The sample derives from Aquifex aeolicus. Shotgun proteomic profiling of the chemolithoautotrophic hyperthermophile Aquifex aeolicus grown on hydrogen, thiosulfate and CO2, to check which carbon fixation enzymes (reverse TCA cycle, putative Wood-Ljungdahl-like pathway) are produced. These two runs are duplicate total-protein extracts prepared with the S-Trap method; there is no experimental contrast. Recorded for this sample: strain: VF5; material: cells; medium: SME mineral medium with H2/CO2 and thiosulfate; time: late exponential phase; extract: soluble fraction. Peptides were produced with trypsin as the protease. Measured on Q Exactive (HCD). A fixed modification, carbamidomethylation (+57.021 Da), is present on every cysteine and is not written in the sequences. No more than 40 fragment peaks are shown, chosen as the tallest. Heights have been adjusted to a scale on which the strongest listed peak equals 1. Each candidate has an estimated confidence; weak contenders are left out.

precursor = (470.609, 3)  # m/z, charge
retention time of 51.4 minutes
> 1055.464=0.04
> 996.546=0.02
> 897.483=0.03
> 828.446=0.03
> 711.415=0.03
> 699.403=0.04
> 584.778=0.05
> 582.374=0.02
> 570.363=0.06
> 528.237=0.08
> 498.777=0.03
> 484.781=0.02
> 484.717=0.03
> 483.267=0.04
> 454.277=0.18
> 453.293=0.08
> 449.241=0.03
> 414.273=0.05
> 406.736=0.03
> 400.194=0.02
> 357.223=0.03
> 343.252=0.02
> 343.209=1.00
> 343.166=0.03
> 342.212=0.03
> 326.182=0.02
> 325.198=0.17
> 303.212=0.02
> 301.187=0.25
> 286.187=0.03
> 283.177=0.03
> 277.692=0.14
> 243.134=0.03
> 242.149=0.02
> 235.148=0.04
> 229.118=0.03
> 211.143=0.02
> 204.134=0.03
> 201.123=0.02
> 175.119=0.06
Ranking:
#1 RKSPLEEGVLPGK [confident, 99%]
Molecular formula: C62H108N18O19
Monoisotopic mass: 1408.8038 Da
Intensity explained: 24%
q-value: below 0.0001
Observed mass: 1408.805 Da
Stretches of unproven order: R1-P4, G12-K13
Explained peaks: 204.134 = y2 | 235.148 = b4(2+) | 283.177 = b5-17(2+) | 301.187 = y3 | 414.273 = y4 | 449.241 = b8(2+) | 498.777 = b9(2+) | 570.363 = y6 | 582.374 = b5 | 699.403 = y7 | 711.415 = b6 | 828.446 = y8 | 897.483 = b8 | 996.546 = b9